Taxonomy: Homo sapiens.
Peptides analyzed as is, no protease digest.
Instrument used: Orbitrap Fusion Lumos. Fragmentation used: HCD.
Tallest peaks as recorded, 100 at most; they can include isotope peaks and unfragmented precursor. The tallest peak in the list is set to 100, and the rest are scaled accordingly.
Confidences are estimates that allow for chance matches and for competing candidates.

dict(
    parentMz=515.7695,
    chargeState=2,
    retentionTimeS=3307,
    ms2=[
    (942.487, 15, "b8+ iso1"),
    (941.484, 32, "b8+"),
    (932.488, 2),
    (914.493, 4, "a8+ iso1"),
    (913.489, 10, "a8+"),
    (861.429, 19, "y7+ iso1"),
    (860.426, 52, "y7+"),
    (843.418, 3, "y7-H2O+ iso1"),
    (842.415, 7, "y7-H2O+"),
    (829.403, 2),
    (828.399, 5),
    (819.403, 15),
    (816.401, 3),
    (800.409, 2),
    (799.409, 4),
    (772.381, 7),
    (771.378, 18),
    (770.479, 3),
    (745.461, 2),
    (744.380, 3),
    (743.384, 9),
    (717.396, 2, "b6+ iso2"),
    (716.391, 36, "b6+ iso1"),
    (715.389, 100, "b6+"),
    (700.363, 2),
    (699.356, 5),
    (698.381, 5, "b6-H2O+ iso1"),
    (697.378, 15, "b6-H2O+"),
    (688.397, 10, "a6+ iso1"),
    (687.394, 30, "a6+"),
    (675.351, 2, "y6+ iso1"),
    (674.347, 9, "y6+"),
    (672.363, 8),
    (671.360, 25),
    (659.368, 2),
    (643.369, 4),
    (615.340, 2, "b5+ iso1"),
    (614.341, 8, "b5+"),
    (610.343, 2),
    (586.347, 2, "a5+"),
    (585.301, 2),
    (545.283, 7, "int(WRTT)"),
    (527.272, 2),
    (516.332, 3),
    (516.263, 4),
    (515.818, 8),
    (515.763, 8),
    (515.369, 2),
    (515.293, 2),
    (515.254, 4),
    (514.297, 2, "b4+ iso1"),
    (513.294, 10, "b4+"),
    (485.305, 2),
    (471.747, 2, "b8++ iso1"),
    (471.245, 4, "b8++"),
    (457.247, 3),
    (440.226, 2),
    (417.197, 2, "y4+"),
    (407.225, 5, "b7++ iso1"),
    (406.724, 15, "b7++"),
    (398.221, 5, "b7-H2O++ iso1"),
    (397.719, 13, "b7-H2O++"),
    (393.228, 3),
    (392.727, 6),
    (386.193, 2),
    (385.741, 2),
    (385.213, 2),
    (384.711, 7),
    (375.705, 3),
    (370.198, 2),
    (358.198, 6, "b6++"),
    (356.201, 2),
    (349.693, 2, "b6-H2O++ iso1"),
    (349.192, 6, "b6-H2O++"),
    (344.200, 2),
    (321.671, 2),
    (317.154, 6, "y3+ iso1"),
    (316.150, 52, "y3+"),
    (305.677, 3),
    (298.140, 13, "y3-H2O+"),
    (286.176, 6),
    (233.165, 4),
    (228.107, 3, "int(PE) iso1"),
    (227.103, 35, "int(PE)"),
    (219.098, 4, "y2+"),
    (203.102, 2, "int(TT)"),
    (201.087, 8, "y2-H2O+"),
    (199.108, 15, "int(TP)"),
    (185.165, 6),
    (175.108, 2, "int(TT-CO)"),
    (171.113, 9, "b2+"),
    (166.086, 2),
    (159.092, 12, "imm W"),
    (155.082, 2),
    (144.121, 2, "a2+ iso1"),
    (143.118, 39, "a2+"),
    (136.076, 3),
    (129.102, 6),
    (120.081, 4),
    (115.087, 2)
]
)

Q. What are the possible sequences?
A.
#1 GLWRTTPEA, 0.99

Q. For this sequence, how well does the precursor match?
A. theoretical_mz=515.7694; error=+0.1 ppm.

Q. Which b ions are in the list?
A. b2, b4, b5, b6, b7 and b8.

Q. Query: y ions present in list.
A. y2, y3, y4, y6 and y7.

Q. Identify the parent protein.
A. Metal cation symporter ZIP14 (SLC39A14, Q15043), residues 20 to 28.